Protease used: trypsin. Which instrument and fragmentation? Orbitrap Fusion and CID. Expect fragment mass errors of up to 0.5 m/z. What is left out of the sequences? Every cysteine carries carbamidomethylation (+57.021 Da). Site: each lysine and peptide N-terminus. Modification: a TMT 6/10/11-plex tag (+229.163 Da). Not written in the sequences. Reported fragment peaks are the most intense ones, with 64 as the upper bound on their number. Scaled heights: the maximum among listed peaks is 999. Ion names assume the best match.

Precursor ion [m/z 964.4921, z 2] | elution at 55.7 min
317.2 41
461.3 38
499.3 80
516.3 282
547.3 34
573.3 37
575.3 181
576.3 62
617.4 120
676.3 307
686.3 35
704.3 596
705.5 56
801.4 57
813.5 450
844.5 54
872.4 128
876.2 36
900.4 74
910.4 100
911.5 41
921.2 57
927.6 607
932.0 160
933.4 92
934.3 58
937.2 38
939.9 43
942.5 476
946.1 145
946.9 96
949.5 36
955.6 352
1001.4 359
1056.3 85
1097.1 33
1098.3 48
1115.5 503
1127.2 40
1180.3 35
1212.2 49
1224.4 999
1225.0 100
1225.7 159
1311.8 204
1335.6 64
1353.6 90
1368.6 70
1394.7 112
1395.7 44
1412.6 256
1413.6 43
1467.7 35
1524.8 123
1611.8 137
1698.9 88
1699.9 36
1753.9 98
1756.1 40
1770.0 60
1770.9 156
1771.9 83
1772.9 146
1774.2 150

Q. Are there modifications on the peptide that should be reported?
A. Modifications to report: none.

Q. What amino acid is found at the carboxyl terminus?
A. R, arginine.

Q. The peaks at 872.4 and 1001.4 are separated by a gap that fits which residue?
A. Observed 129.0, residue mass 129.0, matched to glutamate (E).

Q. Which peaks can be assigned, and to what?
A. 317.2 = b1, 461.3 = b3, 499.3 = y4-NH3, 516.3 = y4, 547.3 = a4, 575.3 = b4, 576.3 = b4+i, 617.4 = y5, 676.3 = a5, 686.3 = b5-H2O, 704.3 = b5, 801.4 = b6, 813.5 = y7, 844.5 = a7, 872.4 = b7, 910.4 = y8-NH3, 911.5 = y8-NH3+i, 927.6 = y8, 955.6 = precursor-H2O(2+), 1001.4 = b8, 1056.3 = y9, 1115.5 = b9, 1224.4 = y11, 1311.8 = b11, 1335.6 = y12-H2O, 1353.6 = y12, 1394.7 = b12-H2O, 1412.6 = b12, 1413.6 = b12+i, 1467.7 = y13, 1524.8 = y14, 1611.8 = y15, 1753.9 = b15

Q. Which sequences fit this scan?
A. SSGNEPAENPVTPMLR
Reliability: very strong

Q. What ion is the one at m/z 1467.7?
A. The ion at m/z 1467.7 is y13, corresponding to the last 13 residues (NEPAENPVTPMLR), charge 1+.

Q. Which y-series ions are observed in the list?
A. y4, y5, y7, y8, y9, y11, y12, y13, y14 and y15.

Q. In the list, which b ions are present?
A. b1, b3, b4, b5, b6, b7, b8, b9, b11, b12 and b15.

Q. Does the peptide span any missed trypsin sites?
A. No missed cleavages.